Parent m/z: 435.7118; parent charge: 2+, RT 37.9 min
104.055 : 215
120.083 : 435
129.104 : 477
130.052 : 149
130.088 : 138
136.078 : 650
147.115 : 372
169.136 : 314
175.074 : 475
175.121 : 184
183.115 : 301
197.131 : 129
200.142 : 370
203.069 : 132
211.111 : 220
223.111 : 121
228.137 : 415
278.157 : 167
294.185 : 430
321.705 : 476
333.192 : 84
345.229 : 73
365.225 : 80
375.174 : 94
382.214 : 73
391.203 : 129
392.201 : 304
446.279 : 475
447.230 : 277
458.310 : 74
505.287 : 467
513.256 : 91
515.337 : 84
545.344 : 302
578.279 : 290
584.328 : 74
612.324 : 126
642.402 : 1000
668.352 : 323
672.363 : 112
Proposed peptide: DSYLNMK
Est. probability: 99%
Could also be: none in contention
Modified residues: none | Chemical formula: C37H59N9O13S | Monoisotopic mass: 869.3953 Da | Error: +15.8 ppm | Bonds covered: 5 of 6 | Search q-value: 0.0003 | Order not fixed by the main ion series: D1-S2
Labelled peaks: 136.078 [immonium Y], 129.104 [y1-H2O], 175.074 [a2], 505.287 [y4], 147.115 [y1], 668.352 [y5], 392.201 [y3], 104.055 [immonium M], 278.157 [y2], 130.088 [y1-NH3], 203.069 [b2], 391.203 [int. YLN], 375.174 [y3-NH3]

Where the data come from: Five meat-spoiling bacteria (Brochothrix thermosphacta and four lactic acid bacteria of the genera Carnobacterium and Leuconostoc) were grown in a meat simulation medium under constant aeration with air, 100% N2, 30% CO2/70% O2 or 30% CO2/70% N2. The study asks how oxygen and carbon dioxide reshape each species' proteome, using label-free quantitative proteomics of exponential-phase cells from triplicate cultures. Sample details: material: bacterial cells; medium: meat simulation medium; time: exponential growth phase. The protease here was trypsin. Instrument and fragmentation method: Q Exactive HF-X, HCD.